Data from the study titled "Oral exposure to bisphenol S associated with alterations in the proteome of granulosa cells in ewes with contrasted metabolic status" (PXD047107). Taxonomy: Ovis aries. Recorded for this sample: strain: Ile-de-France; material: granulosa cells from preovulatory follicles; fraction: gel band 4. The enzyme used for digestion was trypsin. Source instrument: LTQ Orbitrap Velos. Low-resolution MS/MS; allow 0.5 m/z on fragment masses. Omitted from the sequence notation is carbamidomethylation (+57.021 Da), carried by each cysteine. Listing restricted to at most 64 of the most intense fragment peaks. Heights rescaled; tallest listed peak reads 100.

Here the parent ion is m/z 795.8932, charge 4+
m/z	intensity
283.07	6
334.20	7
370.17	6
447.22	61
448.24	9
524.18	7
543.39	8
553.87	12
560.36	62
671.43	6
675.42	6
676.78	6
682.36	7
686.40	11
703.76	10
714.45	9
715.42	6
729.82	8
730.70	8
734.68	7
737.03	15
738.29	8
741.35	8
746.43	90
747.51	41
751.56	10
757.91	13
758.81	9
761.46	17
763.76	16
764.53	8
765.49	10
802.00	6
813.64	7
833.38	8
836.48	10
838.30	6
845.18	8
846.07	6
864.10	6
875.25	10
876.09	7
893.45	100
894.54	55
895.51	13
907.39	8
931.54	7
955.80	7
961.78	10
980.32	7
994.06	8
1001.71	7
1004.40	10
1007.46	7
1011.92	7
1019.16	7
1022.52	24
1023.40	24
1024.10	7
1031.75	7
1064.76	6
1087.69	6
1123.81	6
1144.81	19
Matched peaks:
m/z 893.45: y7
m/z 746.43: y6
m/z 560.36: y5
m/z 447.22: y4
m/z 894.54: y7 13C
m/z 747.51: y6 13C
m/z 1022.52: y8
m/z 1144.81: b20(2+)
m/z 763.76: b20(3+)
m/z 448.24: y4 13C
m/z 543.39: y5-NH3
m/z 845.18: b14(2+)
m/z 833.38: b6
Leading candidate: KNWIQYKEGFGHLSPTGNTEFWLGNEK [98%]
PTMs: none; Theoretical neutral mass: 3179.5465 Da; Error: -0.9 ppm; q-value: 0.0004